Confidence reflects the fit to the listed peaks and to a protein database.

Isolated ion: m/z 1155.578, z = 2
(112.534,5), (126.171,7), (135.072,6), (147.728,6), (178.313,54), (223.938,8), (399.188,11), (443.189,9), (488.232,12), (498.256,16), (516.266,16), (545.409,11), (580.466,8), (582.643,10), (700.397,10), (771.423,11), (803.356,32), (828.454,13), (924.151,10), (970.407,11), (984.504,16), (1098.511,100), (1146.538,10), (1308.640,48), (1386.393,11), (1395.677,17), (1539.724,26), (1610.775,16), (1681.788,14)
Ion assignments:
- 399.188: b4-H2O
- 488.232: y4
- 498.256: b5-H2O
- 516.266: b5
- 700.397: b7
- 771.423: b8
- 803.356: y7
- 828.454: b9
- 984.504: b11-H2O
- 1098.511: y10
- 1308.640: y12
- 1395.677: y13
- 1539.724: y15
- 1610.775: y16
- 1681.788: y17
Best hit: SDLTVIAAGSSPLPPTPMSPEDK (highly likely, 90%)
Molecular formula: C100H164N24O36S
Calculated mass: 2309.1461 Da
Cleavages seen: 10 of 22
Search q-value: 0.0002
Observed mass: 2309.141 Da

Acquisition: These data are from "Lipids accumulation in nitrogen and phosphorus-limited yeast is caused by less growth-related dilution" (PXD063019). Organisms in this study: Yarrowia lipolytica and Rhodotorula toruloides. For digestion, trypsin was used. Precursors were fragmented using HCD.